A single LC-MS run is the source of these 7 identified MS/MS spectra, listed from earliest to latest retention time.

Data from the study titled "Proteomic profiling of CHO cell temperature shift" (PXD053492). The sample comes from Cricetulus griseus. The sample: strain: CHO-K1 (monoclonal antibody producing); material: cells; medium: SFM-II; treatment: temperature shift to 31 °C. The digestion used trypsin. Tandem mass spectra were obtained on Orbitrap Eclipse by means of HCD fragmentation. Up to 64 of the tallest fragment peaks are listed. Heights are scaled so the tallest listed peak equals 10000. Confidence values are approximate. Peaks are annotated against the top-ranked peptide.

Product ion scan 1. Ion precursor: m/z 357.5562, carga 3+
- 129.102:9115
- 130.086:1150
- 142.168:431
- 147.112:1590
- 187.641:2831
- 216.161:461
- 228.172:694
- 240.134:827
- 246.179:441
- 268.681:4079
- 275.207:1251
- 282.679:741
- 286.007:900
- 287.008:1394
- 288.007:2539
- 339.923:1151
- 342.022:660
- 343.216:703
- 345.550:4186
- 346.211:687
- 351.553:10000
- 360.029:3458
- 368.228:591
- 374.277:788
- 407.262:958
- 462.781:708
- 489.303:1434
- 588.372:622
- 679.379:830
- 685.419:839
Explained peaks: y1-H2O+ at 129.102, y1-NH3+ at 130.086, y1+ at 147.112, y3++ at 187.641, internal VK at 228.172, b2-H2O+ at 240.134, y2+ at 275.207, b5-H2O++ at 282.679, y6++ at 343.216, parent-H2O+++ at 351.553, b3-H2O+ at 368.228, y3+ at 374.277, y7++ at 407.262, b8++ at 462.781, y4+ at 489.303, y5+ at 588.372, b6-H2O+ at 679.379, y6+ at 685.419
Leading candidate: EKKPVDVKK (99%)
Error: -2.6 ppm

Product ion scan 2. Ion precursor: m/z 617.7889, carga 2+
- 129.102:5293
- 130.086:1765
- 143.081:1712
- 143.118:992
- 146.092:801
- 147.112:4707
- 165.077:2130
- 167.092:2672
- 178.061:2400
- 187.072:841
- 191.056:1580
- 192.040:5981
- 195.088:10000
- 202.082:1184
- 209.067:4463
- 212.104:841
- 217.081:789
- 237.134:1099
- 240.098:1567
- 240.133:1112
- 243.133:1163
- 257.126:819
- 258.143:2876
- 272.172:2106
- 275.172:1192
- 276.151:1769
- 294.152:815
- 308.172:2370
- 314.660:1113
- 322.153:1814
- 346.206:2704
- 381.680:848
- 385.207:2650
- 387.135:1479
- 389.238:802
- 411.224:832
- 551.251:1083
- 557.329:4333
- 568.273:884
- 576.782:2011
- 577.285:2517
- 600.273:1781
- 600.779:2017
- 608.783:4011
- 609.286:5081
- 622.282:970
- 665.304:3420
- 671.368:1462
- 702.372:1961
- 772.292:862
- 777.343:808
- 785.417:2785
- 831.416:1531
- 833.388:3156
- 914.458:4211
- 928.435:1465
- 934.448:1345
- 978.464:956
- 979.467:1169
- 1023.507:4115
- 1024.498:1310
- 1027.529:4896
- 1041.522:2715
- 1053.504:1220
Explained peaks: y1-H2O+ at 129.102, y1-NH3+ at 130.086, y1+ at 147.112, b2-NH3+ at 240.098, b2+ at 257.126, y2-NH3+ at 258.143, y2+ at 275.172, y3+ at 346.206, b3-NH3+ at 387.135, parent-H2O++ at 608.783, parent-NH3++ at 609.286, y6+ at 702.372, b6-H2O+ at 772.292, y7+ at 831.416, y8-CH4SO+ at 914.458, y8+ at 978.464, y8+ isotope at 979.467
Leading candidate: QQM[Oxidation]EEQVAQK (99%)
Error: -2.2 ppm
Protein match: Switch-associated protein 70 (Swap70, G3I801)
Species: Cricetulus griseus

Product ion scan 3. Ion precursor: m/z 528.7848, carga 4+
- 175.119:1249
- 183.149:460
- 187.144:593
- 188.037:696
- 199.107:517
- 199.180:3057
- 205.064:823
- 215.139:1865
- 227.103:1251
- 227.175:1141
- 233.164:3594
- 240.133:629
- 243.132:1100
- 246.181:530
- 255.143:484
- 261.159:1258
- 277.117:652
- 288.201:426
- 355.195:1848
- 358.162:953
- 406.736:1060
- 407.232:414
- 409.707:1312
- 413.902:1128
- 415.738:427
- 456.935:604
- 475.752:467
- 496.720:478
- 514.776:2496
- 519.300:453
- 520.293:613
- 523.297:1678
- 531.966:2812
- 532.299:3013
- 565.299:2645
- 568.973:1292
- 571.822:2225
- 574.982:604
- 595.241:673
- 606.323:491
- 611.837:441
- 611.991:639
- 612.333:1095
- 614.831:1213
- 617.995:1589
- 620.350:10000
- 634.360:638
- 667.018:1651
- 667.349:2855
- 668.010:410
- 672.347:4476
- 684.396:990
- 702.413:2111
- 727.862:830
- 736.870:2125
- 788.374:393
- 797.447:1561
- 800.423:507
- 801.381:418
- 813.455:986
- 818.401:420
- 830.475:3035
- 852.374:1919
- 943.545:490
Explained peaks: y1+ at 175.119, internal PT at 199.107, internal EP at 227.103, a2+ at 233.164, y2-NH3+ at 255.143, b2+ at 261.159, internal FE at 277.117, internal PEK at 355.195, y12+++ at 413.902, y8-NH3++ at 415.738, y5-NH3+ at 520.293, y10++ at 523.297, y15+++ at 531.966, y15+++ isotope at 532.299, y11++ at 571.822, y16+++ at 574.982, y12-NH3++ at 611.837, y17+++ at 617.995, y12++ at 620.350, y6+ at 634.360, y18+++ at 667.018, y18+++ isotope at 667.349, y13++ at 684.396, y15++ at 797.447
Leading candidate: LFEEPEKPPPTGRPPAPPR (99%)
Error: -3.0 ppm

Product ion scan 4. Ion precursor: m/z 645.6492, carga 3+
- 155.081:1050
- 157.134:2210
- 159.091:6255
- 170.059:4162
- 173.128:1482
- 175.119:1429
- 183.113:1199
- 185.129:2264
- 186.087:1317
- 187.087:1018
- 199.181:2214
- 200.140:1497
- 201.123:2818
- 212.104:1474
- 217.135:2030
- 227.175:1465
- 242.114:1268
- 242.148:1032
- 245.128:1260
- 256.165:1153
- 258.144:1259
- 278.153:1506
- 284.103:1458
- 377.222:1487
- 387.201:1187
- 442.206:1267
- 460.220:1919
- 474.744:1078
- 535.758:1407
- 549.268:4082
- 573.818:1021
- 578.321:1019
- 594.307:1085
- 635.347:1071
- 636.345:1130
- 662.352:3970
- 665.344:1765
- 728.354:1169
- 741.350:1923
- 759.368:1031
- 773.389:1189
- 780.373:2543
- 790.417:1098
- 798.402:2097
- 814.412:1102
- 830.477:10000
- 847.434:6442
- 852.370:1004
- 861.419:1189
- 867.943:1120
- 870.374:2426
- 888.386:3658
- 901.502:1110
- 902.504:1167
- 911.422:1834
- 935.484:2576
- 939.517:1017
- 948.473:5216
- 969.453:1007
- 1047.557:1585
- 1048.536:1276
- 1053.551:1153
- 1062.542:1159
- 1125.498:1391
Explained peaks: b3++ at 187.087, internal GSL at 258.144, y2+ at 278.153, y3+ at 377.222, y7-NH3++ at 387.201, y9++ at 474.744, b10-H2O++ at 535.758, y5+ at 549.268, y12-H2O++ at 636.345, y6+ at 662.352, b7-H2O+ at 741.350, y7-NH3+ at 773.389, y7+ at 790.417, y8+ at 847.434, b8-H2O+ at 870.374, b8+ at 888.386, y9+ at 948.473, b9-H2O+ at 969.453, y10+ at 1047.557
Leading candidate: EDKEGSLEVTGQLGDVMK (99%)
Error: -2.3 ppm
Protein match: Lon protease homolog, mitochondrial (Lonp1, A0A9J7G0I4)
Species: Cricetulus griseus

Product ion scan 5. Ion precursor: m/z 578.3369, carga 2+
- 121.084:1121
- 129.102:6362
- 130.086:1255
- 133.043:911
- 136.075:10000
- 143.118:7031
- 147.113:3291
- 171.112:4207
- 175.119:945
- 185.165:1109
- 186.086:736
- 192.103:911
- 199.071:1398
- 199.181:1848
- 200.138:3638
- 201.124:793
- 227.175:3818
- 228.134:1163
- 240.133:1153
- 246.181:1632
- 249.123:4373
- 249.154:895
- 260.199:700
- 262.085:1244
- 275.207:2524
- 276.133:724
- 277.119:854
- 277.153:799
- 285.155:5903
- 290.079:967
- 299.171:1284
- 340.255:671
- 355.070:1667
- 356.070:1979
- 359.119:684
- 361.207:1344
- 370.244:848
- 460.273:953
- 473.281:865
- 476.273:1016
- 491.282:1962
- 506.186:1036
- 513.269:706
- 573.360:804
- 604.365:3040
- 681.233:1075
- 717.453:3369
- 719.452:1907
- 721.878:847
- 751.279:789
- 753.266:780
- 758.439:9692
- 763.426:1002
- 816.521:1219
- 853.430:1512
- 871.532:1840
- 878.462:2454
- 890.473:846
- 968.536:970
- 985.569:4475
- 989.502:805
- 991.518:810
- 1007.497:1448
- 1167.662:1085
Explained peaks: y1-H2O+ at 129.102, y1-NH3+ at 130.086, a2+ at 143.118, y1+ at 147.113, b2+ at 171.112, y2+ at 246.181, b3+ at 285.155, internal IGQ at 299.171, y3+ at 361.207, y4+ at 460.273, y5+ at 573.360, y7+ at 758.439, y9-NH3+ at 968.536, y9+ at 985.569
Leading candidate: AVNIGQLVDVK (99%)
Error: -5.8 ppm
Probably mixed in: C[Carbamidomethyl]EFQDAYVLLSEKK, 3+, precursor 577.29. Ions: y2+ at 275.207, b2+ at 290.079, y4+ at 491.282, y5+ at 604.365, y6+ at 717.453, y7+ at 816.521

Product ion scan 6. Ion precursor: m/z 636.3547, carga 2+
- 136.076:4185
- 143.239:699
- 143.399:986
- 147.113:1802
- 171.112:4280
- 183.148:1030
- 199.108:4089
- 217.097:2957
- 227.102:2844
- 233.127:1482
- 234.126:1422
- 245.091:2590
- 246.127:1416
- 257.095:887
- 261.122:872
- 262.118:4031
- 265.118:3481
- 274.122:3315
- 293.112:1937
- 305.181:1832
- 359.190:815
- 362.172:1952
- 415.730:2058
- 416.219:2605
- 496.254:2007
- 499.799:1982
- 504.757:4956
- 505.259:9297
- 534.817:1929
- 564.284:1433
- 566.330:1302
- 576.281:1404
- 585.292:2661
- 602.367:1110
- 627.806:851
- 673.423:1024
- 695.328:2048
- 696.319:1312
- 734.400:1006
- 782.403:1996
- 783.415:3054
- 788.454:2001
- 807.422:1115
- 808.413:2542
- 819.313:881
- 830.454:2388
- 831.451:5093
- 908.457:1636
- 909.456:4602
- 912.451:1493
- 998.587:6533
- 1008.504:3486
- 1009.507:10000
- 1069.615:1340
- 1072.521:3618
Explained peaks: y1+ at 147.113, a2+ at 246.127, b2+ at 274.122, y9++ at 499.799, y6+ at 673.423, y7+ at 788.454, y9+ at 998.587
Leading candidate: LC[Carbamidomethyl]PIDITLAQK (90%)
Error: -0.5 ppm

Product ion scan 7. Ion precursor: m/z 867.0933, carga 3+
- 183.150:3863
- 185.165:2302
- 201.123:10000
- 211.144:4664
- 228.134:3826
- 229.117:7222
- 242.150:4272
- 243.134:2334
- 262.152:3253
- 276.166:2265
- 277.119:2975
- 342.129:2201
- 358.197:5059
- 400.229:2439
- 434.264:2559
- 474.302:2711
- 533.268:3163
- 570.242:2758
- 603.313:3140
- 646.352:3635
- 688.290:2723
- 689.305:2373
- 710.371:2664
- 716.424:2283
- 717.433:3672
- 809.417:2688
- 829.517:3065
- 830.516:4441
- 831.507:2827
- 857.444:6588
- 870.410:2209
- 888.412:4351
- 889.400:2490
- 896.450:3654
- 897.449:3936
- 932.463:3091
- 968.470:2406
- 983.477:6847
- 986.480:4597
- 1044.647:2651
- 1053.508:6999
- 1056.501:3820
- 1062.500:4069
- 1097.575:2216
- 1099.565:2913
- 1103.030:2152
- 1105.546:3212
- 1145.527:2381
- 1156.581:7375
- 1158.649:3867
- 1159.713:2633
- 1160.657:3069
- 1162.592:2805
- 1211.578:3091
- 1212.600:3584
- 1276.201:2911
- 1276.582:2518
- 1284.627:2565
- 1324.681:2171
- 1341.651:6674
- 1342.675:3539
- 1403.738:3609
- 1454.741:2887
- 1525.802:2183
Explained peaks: b2+ at 201.123, internal ALG at 242.150, y4+ at 434.264, b7+ at 689.305, y6+ at 710.371, y7+ at 857.444, b9-H2O+ at 870.410, b9+ at 888.412, y8-H2O+ at 968.470, y8+ at 986.480, y9+ at 1099.565, b11+ at 1145.527, y10+ at 1156.581, y11+ at 1284.627, y12+ at 1341.651, y13+ at 1454.741, y14+ at 1525.802
Leading candidate: TVDSSQAQAWALGQGLEFFETSVK (99%)
Error: -0.8 ppm
Probably mixed in: FEVNISELPDEIDISSYIEQTR, 3+, precursor 866.42. Ions: y2+ at 276.166, b2+ at 277.119, y4+ at 533.268, b5+ at 603.313, y5+ at 646.352, y6+ at 809.417, y7+ at 896.450, y8+ at 983.477